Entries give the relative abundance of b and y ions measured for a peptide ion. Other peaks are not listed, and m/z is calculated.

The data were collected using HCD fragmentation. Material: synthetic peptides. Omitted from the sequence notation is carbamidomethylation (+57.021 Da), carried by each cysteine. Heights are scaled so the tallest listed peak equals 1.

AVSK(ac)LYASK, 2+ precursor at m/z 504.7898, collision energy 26
147.113  0.04 [y1]
171.113  0.26 [b2]
234.145  0.06 [y2]
258.145  0.08 [b3]
305.182  0.08 [y3]
376.221  0.02 [y6++]
419.737  0.33 [y7++]
428.250  0.01 [b4]
468.245  0.12 [y4]
469.271  0.07 [y8++]
541.334  0.02 [b5]
581.329  0.20 [y5]
751.435  0.09 [y6]
838.467  1.00 [y7]
937.535  0.02 [y8]

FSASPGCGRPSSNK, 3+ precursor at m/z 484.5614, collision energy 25
131.081  0.01 [y2++]
147.113  0.01 [y1]
235.108  0.18 [b2]
306.145  0.02 [b3]
393.177  0.03 [b4]
453.217  0.01 [y8++]
481.727  0.04 [y9++]
530.254  1.00 [y10++]
532.273  0.02 [y5]
573.770  0.45 [y11++]
609.288  0.78 [y12++]
652.804  0.57 [y13++]
962.447  0.02 [y9]
1059.500  0.02 [y10]

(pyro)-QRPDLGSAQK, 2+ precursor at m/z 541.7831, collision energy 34
147.113  0.65 [y1]
268.140  0.52 [b2]
275.171  0.15 [y2]
325.666  0.03 [b6++]
346.208  0.09 [y3]
369.182  0.07 [b7++]
408.217  0.13 [y8++]
433.241  0.06 [y4]
480.220  0.54 [b4]
490.262  0.13 [y5]
593.304  0.15 [b5]
603.346  0.27 [y6]
650.326  0.27 [b6]
718.373  0.04 [y7]
737.358  0.58 [b7]
808.395  1.00 [b8]
815.426  0.30 [y8]
936.453  0.73 [b9]

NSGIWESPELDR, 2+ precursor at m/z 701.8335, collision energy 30
175.119  0.09 [y1]
202.082  0.46 [b2]
259.104  0.51 [b3]
290.146  0.03 [y2]
372.188  0.17 [b4]
403.230  0.03 [y3]
516.243  0.04 [y8++]
532.273  0.02 [y4]
558.267  0.06 [b5]
629.325  0.23 [y5]
687.310  0.04 [b6]
716.357  0.49 [y6]
774.342  0.02 [b7]
845.400  0.46 [y7]
1031.479  1.00 [y8]
1144.563  0.07 [y9]
1201.585  0.11 [y10]

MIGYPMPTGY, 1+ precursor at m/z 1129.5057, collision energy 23
302.153  0.01 [b3]
437.203  0.36 [y4]
465.217  0.05 [b4]
562.269  0.04 [b5]
568.244  0.01 [y5]
665.296  1.00 [y6]
693.310  0.36 [b6]
790.363  0.01 [b7]
828.360  0.08 [y7]
885.381  0.22 [y8]
891.410  0.07 [b8]
948.432  0.05 [b9]
998.465  0.01 [y9]

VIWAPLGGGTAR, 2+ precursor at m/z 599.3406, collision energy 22
213.160  0.20 [b2]
364.706  0.25 [y8++]
399.239  0.26 [b3]
461.247  0.02 [y5]
470.276  0.40 [b4]
493.264  0.43 [y10++]
518.268  0.06 [y6]
549.806  0.03 [y11++]
567.329  0.01 [b5]
631.352  0.03 [y7]
680.413  0.02 [b6]
728.405  1.00 [y8]
799.442  0.21 [y9]
985.521  0.38 [y10]

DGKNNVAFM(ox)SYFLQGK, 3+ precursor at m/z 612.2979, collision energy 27
147.113  0.16 [y1]
204.134  0.22 [y2]
301.151  0.04 [b3]
332.193  0.19 [y3]
350.175  0.07 [b7++]
415.194  0.17 [b4]
445.277  0.20 [y4]
495.242  0.12 [y8++]
497.227  0.08 [b9++]
529.237  0.07 [b5]
540.743  0.04 [b10++]
568.776  0.21 [y9++]
592.345  0.59 [y5]
628.305  0.29 [b6]
699.342  0.43 [b7]
755.409  0.30 [y6]
842.441  1.00 [y7]
846.410  0.23 [b8]
989.476  0.31 [y8]
1136.544  0.15 [y9]

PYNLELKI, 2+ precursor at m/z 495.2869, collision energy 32
132.102  0.38 [y1]
260.197  1.00 [y2]
261.123  0.56 [b2]
373.281  0.45 [y3]
375.166  0.98 [b3]
488.250  0.40 [b4]
502.324  0.19 [y4]
615.408  0.13 [y5]
617.293  0.81 [b5]
729.451  0.62 [y6]
858.472  0.10 [b7]
892.514  0.76 [y7]

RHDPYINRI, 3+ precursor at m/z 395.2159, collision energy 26
132.102  0.02 [y1]
147.587  0.09 [b2++]
205.101  0.60 [b3++]
253.627  0.22 [b4++]
258.169  0.03 [y4++]
288.203  0.02 [y2]
294.167  0.17 [b2]
335.159  0.09 [b5++]
388.227  0.38 [y6++]
391.701  0.01 [b6++]
402.246  0.64 [y3]
409.194  0.82 [b3]
445.740  0.01 [y7++]
506.247  0.30 [b4]
515.330  1.00 [y4]
669.310  0.25 [b5]
678.393  0.36 [y5]
775.446  0.41 [y6]